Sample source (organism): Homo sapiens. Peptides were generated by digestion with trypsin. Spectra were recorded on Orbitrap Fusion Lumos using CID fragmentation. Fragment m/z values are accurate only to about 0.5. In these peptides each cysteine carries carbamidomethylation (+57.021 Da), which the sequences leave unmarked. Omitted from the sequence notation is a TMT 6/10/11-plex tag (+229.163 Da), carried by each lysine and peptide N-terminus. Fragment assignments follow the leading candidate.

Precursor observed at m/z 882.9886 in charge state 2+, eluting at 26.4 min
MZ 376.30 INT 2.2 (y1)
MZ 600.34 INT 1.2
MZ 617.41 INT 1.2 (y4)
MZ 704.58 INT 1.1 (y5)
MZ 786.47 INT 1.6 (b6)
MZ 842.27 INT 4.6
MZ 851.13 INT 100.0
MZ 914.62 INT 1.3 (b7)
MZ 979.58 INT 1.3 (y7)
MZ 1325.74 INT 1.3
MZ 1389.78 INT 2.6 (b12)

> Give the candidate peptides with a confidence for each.
GQGQSVQM[Oxidation]SGAIK
Estimated confidence: high, 99%